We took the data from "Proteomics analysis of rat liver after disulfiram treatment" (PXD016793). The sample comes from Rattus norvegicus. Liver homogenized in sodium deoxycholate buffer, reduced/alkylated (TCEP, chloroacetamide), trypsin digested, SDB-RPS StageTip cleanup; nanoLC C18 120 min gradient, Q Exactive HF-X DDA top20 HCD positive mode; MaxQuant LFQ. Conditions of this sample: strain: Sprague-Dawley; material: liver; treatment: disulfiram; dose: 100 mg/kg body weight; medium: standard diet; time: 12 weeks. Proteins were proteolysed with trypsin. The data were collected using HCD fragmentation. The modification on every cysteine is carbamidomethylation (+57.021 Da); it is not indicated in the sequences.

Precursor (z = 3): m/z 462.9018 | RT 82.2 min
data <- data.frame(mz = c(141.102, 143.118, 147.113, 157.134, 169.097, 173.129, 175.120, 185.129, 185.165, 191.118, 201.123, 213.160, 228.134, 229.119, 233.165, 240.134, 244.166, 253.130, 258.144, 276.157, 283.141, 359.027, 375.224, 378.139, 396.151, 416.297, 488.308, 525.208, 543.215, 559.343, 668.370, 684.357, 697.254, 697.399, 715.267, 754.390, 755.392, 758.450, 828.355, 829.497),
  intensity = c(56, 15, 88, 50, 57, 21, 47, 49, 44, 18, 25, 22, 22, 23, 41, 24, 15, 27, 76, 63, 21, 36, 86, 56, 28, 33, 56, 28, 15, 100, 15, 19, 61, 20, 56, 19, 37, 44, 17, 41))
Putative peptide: EEHFN[+0.9840]GIALVEK
Reliability: 95%
PTMs: deamidation on N5
Intensity explained: 60%
Species: Rattus norvegicus
Neutral mass: 1385.684 Da
Residues whose order the peaks leave open: E1-H3, N5-G6
Matched peaks:
147.113: y1
276.157: y2
375.224: y3
488.308: y4
559.343: y5
396.151: b3
543.215: b4
715.267: b6
828.355: b7
258.144: y2-H2O
378.139: b3-H2O
525.208: b4-H2O
697.254: b6-H2O
157.134: internal IA-CO
185.129: internal IA
185.165: internal LV-CO
201.123: internal VE-CO
213.160: internal LV
229.119: internal VE